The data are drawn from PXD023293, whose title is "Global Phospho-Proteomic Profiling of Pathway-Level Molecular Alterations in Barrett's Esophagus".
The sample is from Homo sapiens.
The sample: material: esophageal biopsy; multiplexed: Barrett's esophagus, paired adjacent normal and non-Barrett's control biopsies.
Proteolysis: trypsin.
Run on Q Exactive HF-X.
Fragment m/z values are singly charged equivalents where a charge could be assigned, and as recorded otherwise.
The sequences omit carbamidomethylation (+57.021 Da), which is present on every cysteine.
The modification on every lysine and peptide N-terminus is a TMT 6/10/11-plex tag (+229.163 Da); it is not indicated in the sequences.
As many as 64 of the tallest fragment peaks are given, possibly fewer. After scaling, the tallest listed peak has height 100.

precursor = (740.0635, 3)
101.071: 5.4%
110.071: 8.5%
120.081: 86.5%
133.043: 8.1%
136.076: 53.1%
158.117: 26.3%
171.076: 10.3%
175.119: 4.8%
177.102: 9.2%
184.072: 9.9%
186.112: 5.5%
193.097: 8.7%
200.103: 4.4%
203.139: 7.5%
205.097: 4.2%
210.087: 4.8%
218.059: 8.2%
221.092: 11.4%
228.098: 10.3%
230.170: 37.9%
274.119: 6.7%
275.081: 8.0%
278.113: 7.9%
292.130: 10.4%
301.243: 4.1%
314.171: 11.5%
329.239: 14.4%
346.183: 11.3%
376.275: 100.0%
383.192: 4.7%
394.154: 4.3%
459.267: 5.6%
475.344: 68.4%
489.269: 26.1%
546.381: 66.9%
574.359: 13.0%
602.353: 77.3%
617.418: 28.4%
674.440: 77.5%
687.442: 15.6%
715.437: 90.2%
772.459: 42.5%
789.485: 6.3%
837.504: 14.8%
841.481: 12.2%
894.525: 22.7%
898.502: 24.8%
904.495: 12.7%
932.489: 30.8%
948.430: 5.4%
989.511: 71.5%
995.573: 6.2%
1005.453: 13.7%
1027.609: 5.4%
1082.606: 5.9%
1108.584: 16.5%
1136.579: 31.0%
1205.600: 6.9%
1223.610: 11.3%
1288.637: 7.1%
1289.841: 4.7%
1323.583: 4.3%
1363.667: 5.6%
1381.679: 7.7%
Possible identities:
1. VCLIGCGFSTGYGAAVK (confident)
Molecular formula: C93[13C]8H162N22[15N]2O27S2 | Error: -0.2 ppm | Intensity explained: 84% | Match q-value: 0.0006 | Source protein: All-trans-retinol dehydrogenase [NAD(+)] ADH7 (ADH7, P40394) | Taxon: Homo sapiens
Peaks accounted for: 376.275 = y1 | 715.437 = b4 | 120.081 = immonium F | 674.440 = y5 | 602.353 = b3 | 989.511 = b7 | 475.344 = y2 | 546.381 = y3 | 136.076 = immonium Y | 772.459 = b5 | 230.170 = tag ion | 1136.579 = b8 | 932.489 = b6 | 617.418 = y4 | 489.269 = b2 | 894.525 = y7 | 1108.584 = a8 | 687.442 = a4 | 837.504 = y6 | 329.239 = b1 | 574.359 = a3 | 904.495 = a6 | 221.092 = internal-GY | 1223.610 = b9 | 292.130 = internal-GFS | 177.102 = internal-GF-28 | 193.097 = internal-GY-28 | 218.059 = internal-GC | 133.043 = immonium C(cam) | 275.081 = internal-GCG | 278.113 = internal-GYG | 1381.679 = b11 | 1205.600 = b9-18 | 274.119 = internal-GFS-18 | 995.573 = y8 | 1082.606 = y9 | 1363.667 = b11-18 | 200.103 = internal-GAA | 205.097 = internal-GF | 301.243 = a1